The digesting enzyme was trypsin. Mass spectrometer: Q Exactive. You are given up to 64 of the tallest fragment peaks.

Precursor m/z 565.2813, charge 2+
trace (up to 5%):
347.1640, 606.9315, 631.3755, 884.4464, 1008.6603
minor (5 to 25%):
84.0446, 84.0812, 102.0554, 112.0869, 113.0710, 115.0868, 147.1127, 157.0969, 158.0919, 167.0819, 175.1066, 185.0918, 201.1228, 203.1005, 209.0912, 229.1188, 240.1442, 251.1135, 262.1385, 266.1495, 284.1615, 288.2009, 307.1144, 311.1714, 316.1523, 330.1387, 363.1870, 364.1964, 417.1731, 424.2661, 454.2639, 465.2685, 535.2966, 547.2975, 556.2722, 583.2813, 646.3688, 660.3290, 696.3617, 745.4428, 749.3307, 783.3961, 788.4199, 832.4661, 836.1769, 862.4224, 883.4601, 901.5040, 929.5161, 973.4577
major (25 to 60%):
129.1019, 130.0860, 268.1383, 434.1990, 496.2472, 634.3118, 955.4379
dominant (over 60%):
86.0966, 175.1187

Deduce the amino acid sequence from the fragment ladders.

The precursor ion at m/z 565.2813 carries charge 2+, so its neutral mass is 1128.548 Da.

y series, C-terminal end first, starting from the mass of water plus a proton (19.018):
y1 175.1187: +156.1009 = R
y3 347.1640: +172.0453 = a mass that would fit D + G
y4 434.1990: +87.0350 = S
y6 634.3118: +200.1128 = a mass that would fit L/I + S, or T + V
y7 749.3307: +115.0189 = D
y8 862.4224: +113.0917 = L/I
How far from the last y ion to MH+? 267.13 = a gap that this step does not resolve

b ladder, starting at 1.007 for a proton, read from the N-terminus:
b(n) 268.1383: +267.1310 = a gap that this step does not resolve
b(n) 496.2472: +228.1089 = a mass that would fit D + L/I, or E + V, or M + P
b(n) 583.2813: +87.0341 = S
b(n) 696.3617: +113.0804 = L/I
b(n) 783.3961: +87.0344 = S
b(n) 955.4379: +172.0418 = a mass that would fit D + G
From the end of the b ladder to the whole peptide (MH+, less water): 156.11 = R

The steps fix (267.1310 Da)LDSLS(172.0418 Da)R, where a mass stands for residues that they leave open. L = Leu or Ile.

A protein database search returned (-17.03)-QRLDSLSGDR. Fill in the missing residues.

(-17.03)-QR accounts for the 267.1310 gap (calc. 267.133).
GD accounts for the 172.0418 gap (calc. 172.048).
Its calculated mass is 1128.552 Da, and the precursor gives 1128.548.

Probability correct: 99%
Assignments: 84.04 a1+, 86.10 L/I immonium, 112.09 R-NH3 immonium, 158.09 y1-NH3+, 175.12 y1+, 201.12 int. SL, 229.12 int. LD, 240.14 a2+, 251.11 b2-NH3+, 268.14 b2+, 330.14 y3-NH3+, 347.16 y3+, 364.20 b3-NH3+, 417.17 y4-NH3+, 434.20 y4+, 496.25 b4+, 556.27 prec-H2O++, 583.28 b5+, 634.31 y6+, 696.36 b6+, 749.33 y7+, 783.40 b7+, 862.42 y8+, 955.44 b9+